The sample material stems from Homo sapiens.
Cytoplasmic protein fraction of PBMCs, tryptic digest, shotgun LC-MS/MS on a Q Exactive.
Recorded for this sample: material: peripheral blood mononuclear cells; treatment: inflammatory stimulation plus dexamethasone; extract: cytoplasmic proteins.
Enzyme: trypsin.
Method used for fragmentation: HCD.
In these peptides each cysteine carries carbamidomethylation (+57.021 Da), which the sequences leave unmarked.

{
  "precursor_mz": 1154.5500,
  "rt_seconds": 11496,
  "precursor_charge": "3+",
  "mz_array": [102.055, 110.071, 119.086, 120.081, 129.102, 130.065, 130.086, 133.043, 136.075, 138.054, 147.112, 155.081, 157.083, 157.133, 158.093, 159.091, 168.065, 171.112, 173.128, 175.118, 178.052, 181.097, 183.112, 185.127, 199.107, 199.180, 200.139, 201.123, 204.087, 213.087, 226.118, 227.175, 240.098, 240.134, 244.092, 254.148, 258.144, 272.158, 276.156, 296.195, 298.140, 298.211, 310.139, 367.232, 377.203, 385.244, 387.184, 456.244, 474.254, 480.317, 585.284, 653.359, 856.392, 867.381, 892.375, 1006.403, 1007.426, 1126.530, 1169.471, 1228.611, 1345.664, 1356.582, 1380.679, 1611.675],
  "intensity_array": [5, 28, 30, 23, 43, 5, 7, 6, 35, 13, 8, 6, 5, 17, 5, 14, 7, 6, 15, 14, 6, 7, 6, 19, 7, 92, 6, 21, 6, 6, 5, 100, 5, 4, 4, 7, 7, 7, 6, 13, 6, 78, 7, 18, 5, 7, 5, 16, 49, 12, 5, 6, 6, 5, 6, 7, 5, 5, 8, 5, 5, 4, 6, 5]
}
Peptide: LIALSIDSVEDHLAWSKDIN[Deamidated]AYNCEEPTEK (85%)
Precursor error: -1.8 ppm
Intensity explained: 74%
Cleavages seen: 10 of 29
From protein: Peroxiredoxin-6 (PRDX6, P30041)
Protein positions: 68-97
Protein's organism: Homo sapiens
Observed mass: 3460.628 Da
Peaks accounted for:
imm E	102.055
imm H	110.071
y(1)-H2O	129.102
y(1)-NH3	130.086
imm C(cam)	133.043
imm Y	136.075
y(1)	147.112
internal IA-CO	157.133
imm W	159.091
internal PT-CO	171.112
internal LS-CO	173.128
internal PT-H2O	181.097
internal LS-H2O	183.112
internal IA	185.127
internal PT	199.107
a(2)	199.180
internal LS	201.123
b(2)	227.175
internal ALS-H2O	254.148
y(2)-H2O	258.144
internal ALS	272.158
y(2)	276.156
b(3)	298.211
y(3)	377.203
internal IALS	385.244
y(4)-H2O	456.244
y(4)	474.254
b(5)-H2O	480.317
y(5)-H2O	585.284
y(14)++	856.392
y(7)	892.375
y(8)	1006.403
y(9)	1169.471
b(22)++	1228.611